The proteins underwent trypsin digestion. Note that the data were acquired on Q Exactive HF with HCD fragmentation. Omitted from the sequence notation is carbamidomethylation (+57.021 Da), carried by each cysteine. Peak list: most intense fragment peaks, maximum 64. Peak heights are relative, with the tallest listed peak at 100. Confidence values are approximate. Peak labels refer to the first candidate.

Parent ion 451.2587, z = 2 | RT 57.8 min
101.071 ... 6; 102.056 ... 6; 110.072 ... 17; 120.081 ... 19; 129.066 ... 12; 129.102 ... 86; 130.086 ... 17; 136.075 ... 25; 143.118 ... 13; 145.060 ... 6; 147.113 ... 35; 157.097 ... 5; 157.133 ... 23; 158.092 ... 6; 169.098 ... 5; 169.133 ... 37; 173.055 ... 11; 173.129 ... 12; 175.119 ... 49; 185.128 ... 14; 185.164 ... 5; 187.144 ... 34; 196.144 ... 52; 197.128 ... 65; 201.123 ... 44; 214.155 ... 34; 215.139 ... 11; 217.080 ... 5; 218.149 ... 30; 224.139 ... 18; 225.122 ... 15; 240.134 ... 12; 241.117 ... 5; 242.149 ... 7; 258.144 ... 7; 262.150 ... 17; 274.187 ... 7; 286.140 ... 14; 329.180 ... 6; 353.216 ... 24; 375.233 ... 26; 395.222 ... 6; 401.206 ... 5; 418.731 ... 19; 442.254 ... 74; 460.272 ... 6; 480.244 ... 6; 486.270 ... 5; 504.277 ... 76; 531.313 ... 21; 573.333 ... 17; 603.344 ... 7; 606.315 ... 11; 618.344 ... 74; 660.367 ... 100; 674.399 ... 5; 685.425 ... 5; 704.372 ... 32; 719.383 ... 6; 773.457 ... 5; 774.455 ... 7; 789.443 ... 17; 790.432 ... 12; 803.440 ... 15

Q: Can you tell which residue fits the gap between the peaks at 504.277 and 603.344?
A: The step is 99.067; valine (V) has residue mass 99.068 and matches it.

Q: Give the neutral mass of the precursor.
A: M = (m/z − 1.00728) × 2 = 900.503 Da.

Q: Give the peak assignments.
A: {"175.119": "y1 +R", "262.150": "y2 +S", "375.233": "y3 +L", "504.277": "y4 +E", "603.344": "y5 +V", "660.367": "y6 +G", "773.457": "y7 +L", "242.149": "b2 +QL", "158.092": "y1-NH3", "486.270": "y4-H2O", "224.139": "b2-H2O", "225.122": "b2-NH3", "101.071": "a1", "214.155": "a2", "442.254": "parent-H2O^2", "286.140": "internal-GVE", "102.056": "imm. E"}

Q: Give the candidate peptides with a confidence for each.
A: QLGVELSR
Posterior probability: 99%

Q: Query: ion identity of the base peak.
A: The ion y6 gives the peak at m/z 660.367; it corresponds to the last 6 residues (GVELSR), charge 1+.

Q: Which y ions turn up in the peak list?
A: y1, y2, y3, y4, y5, y6 and y7.

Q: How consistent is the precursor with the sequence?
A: Referenced to the computed m/z of 451.2587, the error is 0.0 ppm.